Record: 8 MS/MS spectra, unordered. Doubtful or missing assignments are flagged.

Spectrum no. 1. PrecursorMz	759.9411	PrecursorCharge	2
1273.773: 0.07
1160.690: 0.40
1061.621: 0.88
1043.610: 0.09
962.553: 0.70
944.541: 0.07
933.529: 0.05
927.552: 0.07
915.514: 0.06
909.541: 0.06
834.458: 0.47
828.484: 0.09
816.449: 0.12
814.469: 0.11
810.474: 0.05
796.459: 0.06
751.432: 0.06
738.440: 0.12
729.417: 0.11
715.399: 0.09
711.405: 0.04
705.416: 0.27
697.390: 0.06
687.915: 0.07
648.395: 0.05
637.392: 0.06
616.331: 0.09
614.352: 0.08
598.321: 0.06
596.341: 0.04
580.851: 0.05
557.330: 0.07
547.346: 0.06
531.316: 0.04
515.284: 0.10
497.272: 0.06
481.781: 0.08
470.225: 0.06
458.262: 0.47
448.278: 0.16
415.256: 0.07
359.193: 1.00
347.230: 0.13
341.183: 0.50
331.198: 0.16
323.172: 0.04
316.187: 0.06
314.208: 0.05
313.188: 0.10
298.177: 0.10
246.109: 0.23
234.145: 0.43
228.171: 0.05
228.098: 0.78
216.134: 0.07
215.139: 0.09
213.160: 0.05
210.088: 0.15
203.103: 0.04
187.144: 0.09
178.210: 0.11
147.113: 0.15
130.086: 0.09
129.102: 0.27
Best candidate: [Acetyl]-TTLVVKEGTVTLSK picked at isotope +1
Match probability: 99%
Identified fragments: 129.102 (y1-H2O) | 130.086 (y1-NH3) | 147.113 (y1) | 187.144 (TL-CO internal) | 213.160 (LV internal) | 215.139 (TL internal) | 216.134 (y2-H2O) | 228.171 (VK internal) | 234.145 (y2) | 314.208 (TLV internal) | 347.230 (y3) | 359.193 (GTVT internal) | 415.256 (TVTL internal) | 448.278 (y4) | 481.781 (y9++) | 531.316 (y10++) | 547.346 (y5) | 580.851 (y11++) | 637.392 (y12++) | 648.395 (y6) | 687.915 (y13++) | 705.416 (y7) | 816.449 (y8-H2O) | 834.458 (y8) | 944.541 (y9-H2O) | 962.553 (y9) | 1043.610 (y10-H2O) | 1061.621 (y10) | 1160.690 (y11) | 1273.773 (y12)

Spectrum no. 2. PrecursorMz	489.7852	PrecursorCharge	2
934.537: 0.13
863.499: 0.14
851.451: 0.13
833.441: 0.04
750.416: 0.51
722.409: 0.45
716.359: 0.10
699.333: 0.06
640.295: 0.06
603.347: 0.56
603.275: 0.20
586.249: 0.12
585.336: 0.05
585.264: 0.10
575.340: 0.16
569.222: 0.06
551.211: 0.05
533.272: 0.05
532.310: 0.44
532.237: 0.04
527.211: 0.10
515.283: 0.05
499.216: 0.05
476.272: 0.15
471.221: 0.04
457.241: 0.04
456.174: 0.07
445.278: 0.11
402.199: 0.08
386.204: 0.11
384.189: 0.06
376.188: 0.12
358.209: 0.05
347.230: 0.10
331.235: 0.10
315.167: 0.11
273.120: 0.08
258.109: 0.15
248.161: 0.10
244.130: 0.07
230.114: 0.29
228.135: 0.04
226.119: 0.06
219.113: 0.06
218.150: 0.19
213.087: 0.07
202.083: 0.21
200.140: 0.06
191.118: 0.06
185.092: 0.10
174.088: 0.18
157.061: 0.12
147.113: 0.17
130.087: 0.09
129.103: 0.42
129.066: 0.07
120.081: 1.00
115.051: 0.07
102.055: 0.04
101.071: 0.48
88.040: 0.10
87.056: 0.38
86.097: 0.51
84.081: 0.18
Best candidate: [Acetyl]-AIFASNLAK picked at isotope +2
Match probability: 90%
Identified fragments: 84.081 (immonium K-NH3) | 86.097 (immonium L/I) | 87.056 (immonium N) | 120.081 (immonium F) | 129.103 (y1-H2O) | 130.087 (y1-NH3) | 147.113 (y1) | 200.140 (y2-H2O) | 218.150 (y2) | 273.120 (ASN internal) | 315.167 (SNL internal) | 331.235 (y3) | 386.204 (ASNL internal) | 445.278 (y4) | 515.283 (y5-NH3) | 532.310 (y5) | 585.336 (y6-H2O) | 603.347 (y6) | 750.416 (y7) | 863.499 (y8)

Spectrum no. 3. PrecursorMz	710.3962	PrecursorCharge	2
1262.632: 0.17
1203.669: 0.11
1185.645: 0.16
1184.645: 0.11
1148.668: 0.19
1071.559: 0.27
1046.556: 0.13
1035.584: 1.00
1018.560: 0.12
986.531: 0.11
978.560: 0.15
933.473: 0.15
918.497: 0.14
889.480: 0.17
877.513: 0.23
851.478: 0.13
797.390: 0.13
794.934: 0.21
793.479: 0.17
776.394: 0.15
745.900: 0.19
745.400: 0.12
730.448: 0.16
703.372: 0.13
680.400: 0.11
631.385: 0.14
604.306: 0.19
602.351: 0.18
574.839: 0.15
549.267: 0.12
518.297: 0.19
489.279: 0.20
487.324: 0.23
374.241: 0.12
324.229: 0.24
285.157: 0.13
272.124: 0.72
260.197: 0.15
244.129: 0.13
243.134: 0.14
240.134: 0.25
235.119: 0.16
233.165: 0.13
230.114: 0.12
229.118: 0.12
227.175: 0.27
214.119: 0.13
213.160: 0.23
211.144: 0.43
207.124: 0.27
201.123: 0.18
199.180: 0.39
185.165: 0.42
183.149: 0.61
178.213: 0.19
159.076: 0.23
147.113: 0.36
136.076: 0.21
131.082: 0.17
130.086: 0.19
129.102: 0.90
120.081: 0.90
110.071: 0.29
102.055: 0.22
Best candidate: [Acetyl]-DLIGTFKDLNIK picked at isotope +1
Match probability: 99%
Identified fragments: 120.081 (immonium F) | 129.102 (y1-H2O) | 130.086 (y1-NH3) | 147.113 (y1) | 243.134 (a2) | 260.197 (y2) | 374.241 (y3) | 487.324 (y4) | 518.297 (y9++) | 574.839 (y10++) | 602.351 (y5) | 631.385 (y11++) | 730.448 (y6) | 877.513 (y7) | 978.560 (y8) | 1018.560 (y9-NH3) | 1035.584 (y9) | 1148.668 (y10)

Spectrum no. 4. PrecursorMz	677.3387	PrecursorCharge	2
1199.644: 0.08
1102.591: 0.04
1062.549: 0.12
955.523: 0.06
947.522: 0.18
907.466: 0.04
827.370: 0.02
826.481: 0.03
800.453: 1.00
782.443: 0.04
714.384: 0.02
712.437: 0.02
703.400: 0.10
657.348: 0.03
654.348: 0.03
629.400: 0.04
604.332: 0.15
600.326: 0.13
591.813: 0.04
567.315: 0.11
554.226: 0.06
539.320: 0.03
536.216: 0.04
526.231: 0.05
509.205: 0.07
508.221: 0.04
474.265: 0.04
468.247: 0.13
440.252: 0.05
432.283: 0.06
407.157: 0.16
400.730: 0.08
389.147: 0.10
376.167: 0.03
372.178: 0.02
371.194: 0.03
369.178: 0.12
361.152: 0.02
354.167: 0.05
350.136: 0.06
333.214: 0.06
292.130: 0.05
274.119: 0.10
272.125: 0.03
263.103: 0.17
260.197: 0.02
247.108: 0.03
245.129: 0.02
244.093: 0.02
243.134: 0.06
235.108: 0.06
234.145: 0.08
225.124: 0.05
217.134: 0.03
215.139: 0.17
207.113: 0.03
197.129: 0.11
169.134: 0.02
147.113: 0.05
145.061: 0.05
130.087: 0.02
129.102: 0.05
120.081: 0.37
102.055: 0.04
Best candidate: unknown

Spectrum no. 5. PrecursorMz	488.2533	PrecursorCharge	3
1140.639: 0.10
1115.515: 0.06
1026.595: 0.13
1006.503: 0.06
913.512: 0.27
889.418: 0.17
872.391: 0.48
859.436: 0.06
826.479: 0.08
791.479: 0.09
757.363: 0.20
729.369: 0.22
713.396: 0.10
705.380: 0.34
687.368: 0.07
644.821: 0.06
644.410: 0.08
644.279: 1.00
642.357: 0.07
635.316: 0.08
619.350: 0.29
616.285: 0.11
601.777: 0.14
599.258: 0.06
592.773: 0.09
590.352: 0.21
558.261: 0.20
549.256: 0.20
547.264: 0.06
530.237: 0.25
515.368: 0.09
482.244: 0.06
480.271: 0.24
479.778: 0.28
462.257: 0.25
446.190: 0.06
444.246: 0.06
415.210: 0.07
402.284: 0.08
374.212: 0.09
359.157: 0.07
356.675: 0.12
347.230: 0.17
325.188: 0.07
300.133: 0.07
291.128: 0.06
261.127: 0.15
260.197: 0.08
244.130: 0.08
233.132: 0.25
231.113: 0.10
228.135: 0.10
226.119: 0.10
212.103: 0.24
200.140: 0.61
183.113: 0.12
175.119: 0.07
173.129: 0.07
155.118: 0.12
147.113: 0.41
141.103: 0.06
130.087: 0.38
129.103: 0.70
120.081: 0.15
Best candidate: [Glu->pyro-Glu]-EFRDNIDKDSLK picked at isotope +1
Match probability: 99%
Identified fragments: 120.081 (immonium F) | 129.103 (y1-H2O) | 130.087 (y1-NH3) | 147.113 (y1) | 200.140 (NI-CO internal) | 228.135 (NI internal) | 231.113 (a2) | 244.130 (DK internal) | 260.197 (y2) | 347.230 (y3) | 359.157 (DKD internal) | 415.210 (b3) | 444.246 (y4-H2O) | 446.190 (DKDS internal) | 462.257 (y4) | 482.244 (precursor-NH3+++) | 530.237 (b4) | 549.256 (b9-H2O++) | 558.261 (b9++) | 590.352 (y5) | 592.773 (b10-H2O++) | 601.777 (b10++) | 616.285 (a5) | 644.279 (b5) | 687.368 (y6-H2O) | 705.380 (y6) | 729.369 (a6) | 757.363 (b6) | 872.391 (b7) | 1115.515 (b9)

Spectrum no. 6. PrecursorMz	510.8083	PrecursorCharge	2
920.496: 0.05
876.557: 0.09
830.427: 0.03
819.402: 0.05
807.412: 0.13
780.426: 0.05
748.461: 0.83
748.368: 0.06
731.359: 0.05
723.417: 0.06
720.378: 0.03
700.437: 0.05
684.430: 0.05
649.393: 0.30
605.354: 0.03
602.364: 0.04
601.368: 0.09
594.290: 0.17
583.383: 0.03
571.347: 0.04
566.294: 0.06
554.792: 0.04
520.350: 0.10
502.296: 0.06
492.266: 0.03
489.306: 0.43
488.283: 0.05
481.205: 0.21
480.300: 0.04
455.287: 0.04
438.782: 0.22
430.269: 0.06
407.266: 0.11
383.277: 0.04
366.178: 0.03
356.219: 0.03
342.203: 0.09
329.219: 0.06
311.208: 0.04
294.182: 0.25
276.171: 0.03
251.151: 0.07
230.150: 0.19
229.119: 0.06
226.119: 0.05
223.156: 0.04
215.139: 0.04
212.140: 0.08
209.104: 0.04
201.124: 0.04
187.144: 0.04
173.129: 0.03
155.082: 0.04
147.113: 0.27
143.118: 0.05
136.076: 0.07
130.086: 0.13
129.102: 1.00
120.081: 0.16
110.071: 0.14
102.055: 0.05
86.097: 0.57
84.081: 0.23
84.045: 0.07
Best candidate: [Acetyl]-TKVEILFK picked at isotope +1
Match probability: 90%
Identified fragments: 84.045 (immonium E-H2O) | 84.081 (immonium K-NH3) | 86.097 (immonium L/I) | 102.055 (immonium E) | 120.081 (immonium F) | 129.102 (y1-H2O) | 130.086 (y1-NH3) | 147.113 (y1) | 276.171 (y2-H2O) | 294.182 (y2) | 342.203 (VEI internal) | 356.219 (EIL internal) | 407.266 (y3) | 430.269 (y7-NH3++) | 438.782 (y7++) | 455.287 (VEIL internal) | 520.350 (y4) | 649.393 (y5) | 748.461 (y6) | 876.557 (y7)

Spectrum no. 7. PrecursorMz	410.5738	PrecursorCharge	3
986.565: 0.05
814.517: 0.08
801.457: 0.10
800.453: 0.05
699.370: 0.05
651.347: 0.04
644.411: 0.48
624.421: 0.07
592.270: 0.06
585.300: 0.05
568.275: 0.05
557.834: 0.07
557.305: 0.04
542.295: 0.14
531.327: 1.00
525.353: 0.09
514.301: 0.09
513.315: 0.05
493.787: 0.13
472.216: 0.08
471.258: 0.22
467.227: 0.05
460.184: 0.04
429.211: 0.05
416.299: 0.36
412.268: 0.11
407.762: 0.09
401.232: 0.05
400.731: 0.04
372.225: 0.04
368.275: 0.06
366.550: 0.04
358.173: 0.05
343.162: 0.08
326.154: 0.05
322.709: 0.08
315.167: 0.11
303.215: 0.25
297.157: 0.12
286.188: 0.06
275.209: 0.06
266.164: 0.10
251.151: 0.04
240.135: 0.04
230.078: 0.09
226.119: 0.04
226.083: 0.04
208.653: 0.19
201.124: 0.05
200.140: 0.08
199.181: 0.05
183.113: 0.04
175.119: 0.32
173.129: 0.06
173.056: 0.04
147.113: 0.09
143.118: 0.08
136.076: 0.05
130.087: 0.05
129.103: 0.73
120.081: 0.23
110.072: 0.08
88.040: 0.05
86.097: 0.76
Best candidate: [Acetyl]-AKGDGLIDIKR picked at isotope +2
Match probability: 99%
Identified fragments: 86.097 (immonium L/I) | 88.040 (immonium D) | 173.056 (GD internal) | 175.119 (y1) | 200.140 (y3-NH3++) | 208.653 (y3++) | 230.078 (GDG internal) | 266.164 (y4++) | 286.188 (y2-NH3) | 303.215 (y2) | 322.709 (y5++) | 343.162 (GDGL internal) | 358.173 (KGDG internal) | 372.225 (y10+++) | 407.762 (y7++) | 416.299 (y3) | 493.787 (y9++) | 513.315 (y4-H2O) | 514.301 (y4-NH3) | 531.327 (y4) | 557.834 (y10++) | 644.411 (y5) | 814.517 (y7) | 986.565 (y9)

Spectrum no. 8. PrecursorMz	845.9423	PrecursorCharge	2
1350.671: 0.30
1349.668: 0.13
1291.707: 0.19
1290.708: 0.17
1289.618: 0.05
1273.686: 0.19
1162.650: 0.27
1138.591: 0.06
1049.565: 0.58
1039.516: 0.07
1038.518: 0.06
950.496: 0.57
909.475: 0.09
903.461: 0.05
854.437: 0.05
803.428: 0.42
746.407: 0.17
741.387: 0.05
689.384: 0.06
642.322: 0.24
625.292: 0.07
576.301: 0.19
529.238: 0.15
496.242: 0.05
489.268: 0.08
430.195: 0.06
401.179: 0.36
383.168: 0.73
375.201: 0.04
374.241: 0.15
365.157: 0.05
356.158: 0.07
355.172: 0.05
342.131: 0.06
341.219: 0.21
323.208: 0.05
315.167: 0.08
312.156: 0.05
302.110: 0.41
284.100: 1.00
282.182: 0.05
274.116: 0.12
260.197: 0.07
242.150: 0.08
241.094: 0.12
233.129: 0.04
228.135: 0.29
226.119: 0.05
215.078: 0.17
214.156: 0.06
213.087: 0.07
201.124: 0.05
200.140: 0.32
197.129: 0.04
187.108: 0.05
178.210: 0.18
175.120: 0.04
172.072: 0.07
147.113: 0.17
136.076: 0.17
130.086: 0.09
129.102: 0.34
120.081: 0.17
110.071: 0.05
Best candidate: [Acetyl]-GN[Deamidated]SVQIVFGGLSDNIK
Match probability: 99%
Precursor error: +7.5 ppm
Identified fragments: 120.081 (immonium F) | 129.102 (y1-H2O) | 130.086 (y1-NH3) | 147.113 (y1) | 187.108 (SV internal) | 200.140 (VQ-CO internal) | 201.124 (LS internal) | 214.156 (QI-CO internal) | 228.135 (VQ internal) | 242.150 (QI internal) | 260.197 (y2) | 315.167 (SVQ internal) | 341.219 (VQI internal) | 374.241 (y3) | 375.201 (FGGL internal) | 430.195 (N[Deamidated]SVQ internal) | 489.268 (y4) | 576.301 (y5) | 689.384 (y6) | 741.387 (b7) | 746.407 (y7) | 803.428 (y8) | 950.496 (y9) | 1049.565 (y10) | 1162.650 (y11) | 1273.686 (y12-NH3) | 1290.708 (y12) | 1291.707 (y12 13C)

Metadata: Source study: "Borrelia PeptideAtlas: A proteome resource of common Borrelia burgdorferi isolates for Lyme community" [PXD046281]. The specimen is from Borreliella burgdorferi.